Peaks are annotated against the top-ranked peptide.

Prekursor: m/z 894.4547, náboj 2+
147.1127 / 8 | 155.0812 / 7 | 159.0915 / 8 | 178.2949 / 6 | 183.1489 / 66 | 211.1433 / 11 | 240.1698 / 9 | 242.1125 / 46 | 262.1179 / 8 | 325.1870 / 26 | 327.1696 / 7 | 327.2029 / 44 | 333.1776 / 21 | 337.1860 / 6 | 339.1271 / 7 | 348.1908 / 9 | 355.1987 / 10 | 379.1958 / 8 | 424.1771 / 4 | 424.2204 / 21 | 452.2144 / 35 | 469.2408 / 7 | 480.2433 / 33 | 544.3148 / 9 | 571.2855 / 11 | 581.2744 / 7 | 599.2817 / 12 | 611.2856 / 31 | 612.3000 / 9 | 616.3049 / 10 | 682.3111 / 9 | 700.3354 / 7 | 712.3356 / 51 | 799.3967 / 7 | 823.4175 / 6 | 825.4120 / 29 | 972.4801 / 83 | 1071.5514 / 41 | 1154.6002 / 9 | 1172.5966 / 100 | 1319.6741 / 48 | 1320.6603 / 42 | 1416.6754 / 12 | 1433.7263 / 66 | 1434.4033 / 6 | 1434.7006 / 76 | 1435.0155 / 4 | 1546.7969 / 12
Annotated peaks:
mz,ion
147.1127,y1
155.0812,int GP
183.1489,int PI-CO
211.1433,int PI
242.1125,b3
262.1179,int NF
325.1870,int PIN
327.2029,a4
333.1776,y3
337.1860,b4-H2O
348.1908,int FTV
355.1987,b4
452.2144,b5-NH3
469.2408,b5
480.2433,y4
599.2817,b6-NH3
611.2856,y5
616.3049,b6
700.3354,b7-NH3
712.3356,y6
799.3967,b8-NH3
825.4120,y7
972.4801,y8
1071.5514,y9
1154.6002,y10-H2O
1172.5966,y10
1319.6741,y11
1416.6754,y12-NH3
1433.7263,y12
1546.7969,y13
Candidate: SGPINFTVFLTMFGEK
Confidence in the match: near certain, 99%
Modified residues: none | Chemical formula: C84H126N18O23S | Backbone bonds with an ion: 12 of 15 | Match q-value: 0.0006 | Residues the ladder does not order: S1-P3, G14-E15

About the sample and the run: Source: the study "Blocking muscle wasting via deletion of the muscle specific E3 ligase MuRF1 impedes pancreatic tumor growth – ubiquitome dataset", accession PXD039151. The sample is from Mus musculus. Tibialis anterior muscles pooled per group (3-6 mice), proteins extracted and trypsin digested, diGly (K-ε-GG) peptides enriched with the PTMScan Ubiquitin Remnant Motif kit, LC-MS/MS on Orbitrap Fusion Lumos. Conditions of this sample: material: tibialis anterior muscle (pooled); extract: diGly (K-ε-GG) ubiquitin remnant peptide enrichment. The protease here was trypsin. Instrument: Orbitrap Fusion Lumos, HCD.